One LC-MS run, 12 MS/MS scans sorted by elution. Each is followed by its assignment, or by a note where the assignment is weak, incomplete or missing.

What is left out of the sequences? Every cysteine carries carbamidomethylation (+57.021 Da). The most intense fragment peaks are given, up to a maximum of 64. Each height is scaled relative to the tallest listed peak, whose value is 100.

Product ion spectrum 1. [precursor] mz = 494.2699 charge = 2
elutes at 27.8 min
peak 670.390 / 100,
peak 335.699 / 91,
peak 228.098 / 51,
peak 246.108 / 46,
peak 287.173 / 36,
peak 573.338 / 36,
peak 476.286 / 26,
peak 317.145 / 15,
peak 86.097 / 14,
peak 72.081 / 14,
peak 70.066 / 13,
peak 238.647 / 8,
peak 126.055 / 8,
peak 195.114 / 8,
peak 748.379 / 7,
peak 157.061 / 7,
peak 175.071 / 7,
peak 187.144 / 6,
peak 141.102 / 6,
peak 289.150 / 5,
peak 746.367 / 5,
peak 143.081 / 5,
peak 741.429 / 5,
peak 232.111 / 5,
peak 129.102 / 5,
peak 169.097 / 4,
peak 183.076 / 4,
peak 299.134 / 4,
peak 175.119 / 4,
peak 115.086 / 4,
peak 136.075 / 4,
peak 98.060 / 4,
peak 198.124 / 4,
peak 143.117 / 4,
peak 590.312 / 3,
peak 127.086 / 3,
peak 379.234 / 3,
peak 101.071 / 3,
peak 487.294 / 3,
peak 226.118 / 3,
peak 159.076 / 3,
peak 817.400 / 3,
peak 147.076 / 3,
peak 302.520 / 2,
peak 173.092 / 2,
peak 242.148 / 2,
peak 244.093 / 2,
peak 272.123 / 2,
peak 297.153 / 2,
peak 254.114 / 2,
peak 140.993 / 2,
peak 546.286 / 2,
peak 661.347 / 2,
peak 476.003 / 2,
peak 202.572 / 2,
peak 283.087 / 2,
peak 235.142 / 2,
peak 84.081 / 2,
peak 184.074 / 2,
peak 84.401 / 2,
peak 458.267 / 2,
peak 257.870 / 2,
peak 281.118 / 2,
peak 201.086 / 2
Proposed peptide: no confident match

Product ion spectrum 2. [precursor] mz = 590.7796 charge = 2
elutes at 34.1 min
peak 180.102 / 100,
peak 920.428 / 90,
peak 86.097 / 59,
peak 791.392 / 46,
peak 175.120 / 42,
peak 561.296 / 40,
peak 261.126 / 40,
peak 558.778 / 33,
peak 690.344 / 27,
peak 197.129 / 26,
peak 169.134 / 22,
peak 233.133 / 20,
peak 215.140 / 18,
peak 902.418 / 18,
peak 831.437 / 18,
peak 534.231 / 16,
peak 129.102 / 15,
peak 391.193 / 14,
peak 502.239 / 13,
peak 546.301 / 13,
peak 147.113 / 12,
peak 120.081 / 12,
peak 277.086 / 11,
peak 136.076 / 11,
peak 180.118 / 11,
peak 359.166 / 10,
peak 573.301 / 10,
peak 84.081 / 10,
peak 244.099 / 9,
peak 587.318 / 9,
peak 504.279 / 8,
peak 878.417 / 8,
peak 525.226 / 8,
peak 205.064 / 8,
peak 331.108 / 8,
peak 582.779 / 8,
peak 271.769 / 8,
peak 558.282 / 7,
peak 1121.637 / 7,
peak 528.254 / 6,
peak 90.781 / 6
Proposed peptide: LM[Oxidation]ETEGLTDR
Estimated confidence: 99%
Lower-ranked matches: none close
PTMs: oxidation on M2
Theoretical neutral mass: 1179.5442 Da
Precursor error: +0.4 ppm
Share of listed intensity explained: 62%
Identified fragments: {"y8": 920.428, "Imm-L/I": 86.097, "y7": 791.392, "y1": 175.120, "y5": 561.296, "b2": 261.126, "precursor-64^2+": 558.778, "y6": 690.344, "b2-64": 197.129, "a2": 233.133, "int(LT)": 215.140, "y8-18": 902.418, "y9^2+": 534.231, "y3": 391.193, "y9-64^2+": 502.239, "int(M[Oxidation]E)": 277.086, "y4": 504.279, "y9-18^2+": 525.226}

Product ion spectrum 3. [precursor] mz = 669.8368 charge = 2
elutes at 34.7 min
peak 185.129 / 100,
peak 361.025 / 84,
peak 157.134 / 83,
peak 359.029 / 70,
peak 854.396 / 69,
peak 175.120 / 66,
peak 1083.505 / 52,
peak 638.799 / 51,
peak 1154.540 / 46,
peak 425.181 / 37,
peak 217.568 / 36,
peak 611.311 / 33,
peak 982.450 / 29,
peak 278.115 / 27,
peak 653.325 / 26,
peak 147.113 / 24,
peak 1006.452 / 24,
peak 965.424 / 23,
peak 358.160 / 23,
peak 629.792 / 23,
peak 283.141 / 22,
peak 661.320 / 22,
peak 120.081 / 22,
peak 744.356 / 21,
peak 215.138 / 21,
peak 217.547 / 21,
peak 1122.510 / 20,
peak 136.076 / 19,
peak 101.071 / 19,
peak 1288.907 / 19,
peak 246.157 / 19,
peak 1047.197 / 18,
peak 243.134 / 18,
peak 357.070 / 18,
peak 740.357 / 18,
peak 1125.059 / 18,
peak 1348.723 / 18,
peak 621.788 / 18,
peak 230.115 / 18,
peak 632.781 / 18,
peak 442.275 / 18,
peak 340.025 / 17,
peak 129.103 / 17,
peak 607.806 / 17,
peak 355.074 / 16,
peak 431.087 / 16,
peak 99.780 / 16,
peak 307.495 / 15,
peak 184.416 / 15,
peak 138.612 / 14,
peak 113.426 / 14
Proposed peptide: ALATQNESYSVR
Estimated confidence: 99%
Lower-ranked matches: none close
PTMs: none
Theoretical neutral mass: 1337.6575 Da
Precursor error: +1.1 ppm
Share of listed intensity explained: 39%
Identified fragments: {"b2": 185.129, "a2": 157.134, "y7": 854.396, "y1": 175.120, "y9": 1083.505, "y10": 1154.540, "y5": 611.311, "y8": 982.450, "y8-17": 965.424, "precursor-17^2+": 661.320, "Imm-Y": 136.076, "Imm-Q": 101.071, "y6": 740.357}

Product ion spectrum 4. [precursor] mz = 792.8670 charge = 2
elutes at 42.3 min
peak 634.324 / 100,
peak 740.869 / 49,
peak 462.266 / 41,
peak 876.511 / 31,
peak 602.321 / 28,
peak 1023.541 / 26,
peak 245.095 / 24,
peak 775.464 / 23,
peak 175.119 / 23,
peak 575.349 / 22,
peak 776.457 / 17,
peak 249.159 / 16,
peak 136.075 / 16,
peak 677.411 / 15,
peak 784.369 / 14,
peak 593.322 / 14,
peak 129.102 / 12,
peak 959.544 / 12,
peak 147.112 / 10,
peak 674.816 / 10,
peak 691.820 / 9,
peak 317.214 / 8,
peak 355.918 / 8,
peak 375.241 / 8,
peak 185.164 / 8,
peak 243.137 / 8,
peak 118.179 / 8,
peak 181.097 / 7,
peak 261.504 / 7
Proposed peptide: SDDPM[Oxidation]M[Oxidation]TSIISTVR
Estimated confidence: 99%
Lower-ranked matches: none close
PTMs: oxidation on M5 and oxidation on M6
Theoretical neutral mass: 1583.7171 Da
Precursor error: +1.5 ppm
Share of listed intensity explained: 57%
Identified fragments: {"y11^2+": 634.324, "y4": 462.266, "y8": 876.511, "y11-64^2+": 602.321, "y9": 1023.541, "int(PM[Oxidation])": 245.095, "y7": 775.464, "y1": 175.119, "y5": 575.349, "y9-64": 959.544}

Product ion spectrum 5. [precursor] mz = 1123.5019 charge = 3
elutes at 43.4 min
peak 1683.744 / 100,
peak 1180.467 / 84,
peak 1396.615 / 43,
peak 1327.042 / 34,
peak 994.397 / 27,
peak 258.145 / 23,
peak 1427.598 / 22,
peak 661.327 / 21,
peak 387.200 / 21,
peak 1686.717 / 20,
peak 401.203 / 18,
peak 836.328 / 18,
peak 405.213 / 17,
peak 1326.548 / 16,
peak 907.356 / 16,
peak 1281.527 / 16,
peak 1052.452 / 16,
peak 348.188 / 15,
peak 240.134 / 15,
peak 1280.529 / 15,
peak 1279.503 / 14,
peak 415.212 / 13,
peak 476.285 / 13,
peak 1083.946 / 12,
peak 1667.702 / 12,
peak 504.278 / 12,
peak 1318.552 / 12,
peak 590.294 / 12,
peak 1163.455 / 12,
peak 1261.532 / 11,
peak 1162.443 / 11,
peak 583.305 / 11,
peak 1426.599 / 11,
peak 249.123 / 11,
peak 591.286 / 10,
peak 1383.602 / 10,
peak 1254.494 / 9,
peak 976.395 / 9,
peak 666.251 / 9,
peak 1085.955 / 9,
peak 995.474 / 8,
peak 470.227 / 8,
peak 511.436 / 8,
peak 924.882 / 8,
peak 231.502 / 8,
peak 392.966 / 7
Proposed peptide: no peptide assigned

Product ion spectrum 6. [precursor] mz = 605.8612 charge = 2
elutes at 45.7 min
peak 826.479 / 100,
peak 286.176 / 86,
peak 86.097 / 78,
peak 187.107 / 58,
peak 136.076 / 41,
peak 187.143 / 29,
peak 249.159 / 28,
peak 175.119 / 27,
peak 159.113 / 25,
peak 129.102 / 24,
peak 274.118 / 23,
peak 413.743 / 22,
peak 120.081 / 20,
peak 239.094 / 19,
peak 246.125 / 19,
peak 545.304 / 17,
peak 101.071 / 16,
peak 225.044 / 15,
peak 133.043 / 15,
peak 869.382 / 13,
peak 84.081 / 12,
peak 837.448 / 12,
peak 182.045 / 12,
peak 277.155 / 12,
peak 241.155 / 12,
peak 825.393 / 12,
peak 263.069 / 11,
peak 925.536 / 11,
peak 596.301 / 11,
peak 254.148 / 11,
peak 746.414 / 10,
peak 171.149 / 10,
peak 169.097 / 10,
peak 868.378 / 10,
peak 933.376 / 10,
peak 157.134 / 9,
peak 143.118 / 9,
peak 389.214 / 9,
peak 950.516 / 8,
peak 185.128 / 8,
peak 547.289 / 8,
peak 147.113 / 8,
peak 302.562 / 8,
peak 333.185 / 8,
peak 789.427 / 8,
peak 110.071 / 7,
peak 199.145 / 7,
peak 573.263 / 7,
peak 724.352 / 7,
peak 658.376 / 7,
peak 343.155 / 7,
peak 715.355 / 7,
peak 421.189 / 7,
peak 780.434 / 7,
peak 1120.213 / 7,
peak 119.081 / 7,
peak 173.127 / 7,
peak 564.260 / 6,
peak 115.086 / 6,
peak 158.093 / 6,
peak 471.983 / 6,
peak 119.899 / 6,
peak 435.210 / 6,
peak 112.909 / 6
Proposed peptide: SVVVPALGVAGNK
Estimated confidence: 95%
Lower-ranked matches: none close
PTMs: none
Theoretical neutral mass: 1209.7081 Da
Precursor error: -0.2 ppm
Share of listed intensity explained: 47%
Identified fragments: {"y9": 826.479, "b3": 286.176, "Imm-L/I": 86.097, "b2": 187.107, "a2": 159.113, "y1-18": 129.102, "y9^2+": 413.743, "y6": 545.304, "Imm-K-17": 84.081, "y10": 925.536, "int(VV-28)": 171.149, "b2-18": 169.097, "int(AL-28)": 157.134, "y4": 389.214, "int(AL)": 185.128, "y1": 147.113, "int(VV)": 199.145}

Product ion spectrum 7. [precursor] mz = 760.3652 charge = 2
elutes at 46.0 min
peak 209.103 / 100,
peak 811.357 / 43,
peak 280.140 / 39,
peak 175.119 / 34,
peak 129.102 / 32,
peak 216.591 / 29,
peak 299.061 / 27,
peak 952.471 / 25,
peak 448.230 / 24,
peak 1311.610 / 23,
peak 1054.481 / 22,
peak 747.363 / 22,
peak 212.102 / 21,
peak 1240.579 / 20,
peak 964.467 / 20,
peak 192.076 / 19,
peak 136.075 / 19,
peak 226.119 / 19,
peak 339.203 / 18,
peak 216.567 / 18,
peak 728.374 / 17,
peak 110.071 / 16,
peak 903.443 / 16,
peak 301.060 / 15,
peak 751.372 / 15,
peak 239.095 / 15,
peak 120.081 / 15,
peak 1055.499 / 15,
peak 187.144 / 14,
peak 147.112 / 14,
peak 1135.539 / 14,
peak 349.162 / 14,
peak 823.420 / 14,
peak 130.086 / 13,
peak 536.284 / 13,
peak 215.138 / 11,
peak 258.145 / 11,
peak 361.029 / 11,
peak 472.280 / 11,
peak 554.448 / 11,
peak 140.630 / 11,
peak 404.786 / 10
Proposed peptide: AHASVSGVPSFM[Oxidation]DAK
Estimated confidence: 90%
Lower-ranked matches: none close
PTMs: oxidation on M12
Theoretical neutral mass: 1518.7137 Da
Precursor error: +1.4 ppm
Share of listed intensity explained: 49%
Identified fragments: {"b2": 209.103, "y7": 811.357, "b3": 280.140, "y1-18": 129.102, "b5-18": 448.230, "y13": 1311.610, "y10": 1054.481, "y7-64": 747.363, "y12": 1240.579, "Imm-H": 110.071, "Imm-F": 120.081, "y1": 147.112, "y11-18": 1135.539, "b4-18": 349.162, "y1-17": 130.086, "int(ASV)": 258.145}

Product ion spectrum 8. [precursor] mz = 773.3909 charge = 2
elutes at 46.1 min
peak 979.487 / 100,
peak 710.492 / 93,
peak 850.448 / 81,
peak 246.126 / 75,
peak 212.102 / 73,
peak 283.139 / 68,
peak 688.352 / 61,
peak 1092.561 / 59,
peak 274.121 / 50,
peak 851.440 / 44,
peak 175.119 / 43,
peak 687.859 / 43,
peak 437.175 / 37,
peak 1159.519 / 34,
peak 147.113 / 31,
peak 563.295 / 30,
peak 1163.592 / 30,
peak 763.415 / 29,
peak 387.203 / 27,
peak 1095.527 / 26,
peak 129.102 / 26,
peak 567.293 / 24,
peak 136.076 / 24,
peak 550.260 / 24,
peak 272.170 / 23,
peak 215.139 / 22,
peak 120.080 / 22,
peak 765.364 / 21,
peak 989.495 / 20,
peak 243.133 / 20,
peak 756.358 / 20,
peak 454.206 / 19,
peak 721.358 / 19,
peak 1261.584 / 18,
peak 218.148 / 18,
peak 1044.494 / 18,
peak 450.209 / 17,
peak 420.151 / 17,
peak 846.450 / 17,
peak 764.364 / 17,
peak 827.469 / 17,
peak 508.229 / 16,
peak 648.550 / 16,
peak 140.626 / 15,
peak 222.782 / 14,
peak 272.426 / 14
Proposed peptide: no confident match

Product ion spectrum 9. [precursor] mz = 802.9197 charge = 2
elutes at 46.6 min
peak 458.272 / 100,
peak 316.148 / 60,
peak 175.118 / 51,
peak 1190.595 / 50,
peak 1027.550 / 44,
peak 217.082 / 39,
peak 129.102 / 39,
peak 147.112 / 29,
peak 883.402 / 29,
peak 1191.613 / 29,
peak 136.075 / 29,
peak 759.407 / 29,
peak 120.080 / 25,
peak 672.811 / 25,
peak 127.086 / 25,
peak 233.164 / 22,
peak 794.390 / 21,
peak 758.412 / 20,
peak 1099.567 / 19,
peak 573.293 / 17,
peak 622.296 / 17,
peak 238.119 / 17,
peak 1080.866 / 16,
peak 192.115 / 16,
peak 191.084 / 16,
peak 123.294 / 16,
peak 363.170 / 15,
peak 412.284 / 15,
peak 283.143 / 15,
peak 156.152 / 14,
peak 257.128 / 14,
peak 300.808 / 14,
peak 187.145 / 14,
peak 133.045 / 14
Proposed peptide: SEVVYGNAIVDPSVR
Estimated confidence: 95%
Lower-ranked matches: none close
PTMs: none
Theoretical neutral mass: 1603.8206 Da
Precursor error: +2.7 ppm
Share of listed intensity explained: 48%
Identified fragments: {"y4": 458.272, "b3": 316.148, "y1": 175.118, "y11": 1190.595, "y10": 1027.550, "b2": 217.082, "Imm-Y": 136.075, "y14^2+": 759.407, "precursor-17^2+": 794.390, "y5": 573.293}

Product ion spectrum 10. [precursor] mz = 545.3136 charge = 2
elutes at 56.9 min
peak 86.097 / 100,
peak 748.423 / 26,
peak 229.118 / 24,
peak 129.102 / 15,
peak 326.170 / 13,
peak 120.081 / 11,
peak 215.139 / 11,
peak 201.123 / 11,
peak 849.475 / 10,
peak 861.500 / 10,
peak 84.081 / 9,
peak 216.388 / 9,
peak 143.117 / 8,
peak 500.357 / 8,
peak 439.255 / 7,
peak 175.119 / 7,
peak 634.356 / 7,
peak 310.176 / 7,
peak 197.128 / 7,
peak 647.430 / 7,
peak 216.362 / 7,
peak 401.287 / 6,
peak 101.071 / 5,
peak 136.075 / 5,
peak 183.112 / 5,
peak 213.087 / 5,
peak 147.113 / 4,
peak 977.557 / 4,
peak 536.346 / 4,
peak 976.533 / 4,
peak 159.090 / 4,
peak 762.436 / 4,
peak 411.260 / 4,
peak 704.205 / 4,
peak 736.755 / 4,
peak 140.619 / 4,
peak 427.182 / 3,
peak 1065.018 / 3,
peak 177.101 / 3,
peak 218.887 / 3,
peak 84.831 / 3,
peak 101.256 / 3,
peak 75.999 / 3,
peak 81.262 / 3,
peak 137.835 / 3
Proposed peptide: IDLPDLIYK
Estimated confidence: 95%
Lower-ranked matches: none close
PTMs: none
Theoretical neutral mass: 1088.6118 Da
Precursor error: +0.8 ppm
Share of listed intensity explained: 62%
Identified fragments: {"Imm-L/I": 86.097, "y6": 748.423, "b2": 229.118, "y1-18": 129.102, "int(DLP)": 326.170, "a2": 201.123, "y7": 861.500, "Imm-K-17": 84.081, "b4": 439.255, "y2": 310.176, "Imm-Y": 136.075, "int(PD)": 213.087, "y1": 147.113, "y4": 536.346, "y8": 976.533, "b7-18": 762.436, "a4": 411.260}

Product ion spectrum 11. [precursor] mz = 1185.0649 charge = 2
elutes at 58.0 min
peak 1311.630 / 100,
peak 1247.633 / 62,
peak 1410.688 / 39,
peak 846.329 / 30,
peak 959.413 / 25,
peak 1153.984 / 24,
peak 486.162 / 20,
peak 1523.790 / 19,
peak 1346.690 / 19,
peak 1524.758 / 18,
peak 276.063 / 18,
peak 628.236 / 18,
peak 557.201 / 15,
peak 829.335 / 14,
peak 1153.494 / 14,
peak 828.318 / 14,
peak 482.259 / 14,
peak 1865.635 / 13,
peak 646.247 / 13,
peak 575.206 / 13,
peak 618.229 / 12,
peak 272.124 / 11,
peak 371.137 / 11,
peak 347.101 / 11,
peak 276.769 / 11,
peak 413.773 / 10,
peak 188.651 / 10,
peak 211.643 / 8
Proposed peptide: EVCDAAEAIVPANM[Oxidation]WTLATYK
Estimated confidence: 90%
Lower-ranked matches: none close
PTMs: oxidation on M14
Theoretical neutral mass: 2368.1079 Da
Precursor error: +3.1 ppm
Share of listed intensity explained: 74%
Identified fragments: {"y11": 1311.630, "y11-64": 1247.633, "y12": 1410.688, "b8": 846.329, "b9": 959.413, "b4-18": 486.162, "y13": 1523.790, "int(CD)": 276.063, "b6-18": 628.236, "b5-18": 557.201, "b8-18": 828.318, "y4": 482.259, "b6": 646.247, "b5": 575.206, "int(AAE)": 272.124, "b3-18": 371.137, "int(CDA)": 347.101}

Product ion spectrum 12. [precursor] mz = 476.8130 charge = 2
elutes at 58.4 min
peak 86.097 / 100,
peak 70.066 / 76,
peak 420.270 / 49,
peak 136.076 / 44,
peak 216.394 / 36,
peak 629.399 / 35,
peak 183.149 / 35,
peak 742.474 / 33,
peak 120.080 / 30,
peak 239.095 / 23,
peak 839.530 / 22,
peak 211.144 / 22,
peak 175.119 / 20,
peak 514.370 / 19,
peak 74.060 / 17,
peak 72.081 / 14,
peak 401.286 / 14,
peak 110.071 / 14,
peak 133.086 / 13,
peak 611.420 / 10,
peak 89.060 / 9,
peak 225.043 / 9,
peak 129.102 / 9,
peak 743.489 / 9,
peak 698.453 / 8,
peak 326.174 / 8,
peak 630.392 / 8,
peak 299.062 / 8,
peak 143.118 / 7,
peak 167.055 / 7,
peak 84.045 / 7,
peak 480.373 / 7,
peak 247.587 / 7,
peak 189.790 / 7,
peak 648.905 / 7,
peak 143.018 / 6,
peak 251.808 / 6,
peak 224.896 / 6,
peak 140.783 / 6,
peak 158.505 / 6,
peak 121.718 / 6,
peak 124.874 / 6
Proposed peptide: IPLDLILR
Estimated confidence: 95%
Lower-ranked matches: none close
PTMs: none
Theoretical neutral mass: 951.6117 Da
Precursor error: -0.3 ppm
Share of listed intensity explained: 54%
Identified fragments: {"Imm-L/I": 86.097, "Imm-P": 70.066, "y7^2+": 420.270, "y5": 629.399, "a2": 183.149, "y6": 742.474, "y7": 839.530, "b2": 211.144, "y1": 175.119, "y4": 514.370, "y3": 401.286}

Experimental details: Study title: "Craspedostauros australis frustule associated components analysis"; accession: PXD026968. The sample derives from Craspedostauros australis. Proteomic characterization of frustule associated components (FACs) from the fouling diatom Craspedostauros australis, to identify the polypeptide (caFAP1) that forms the cell wall coating. Anion-exchange purified FACs were analysed as gel bands, and the whole urea/DTT cell wall extract was analysed in gel pieces. Digestion of the proteins employed trypsin. The mass spectrometer used for acquisition was Q Exactive HF.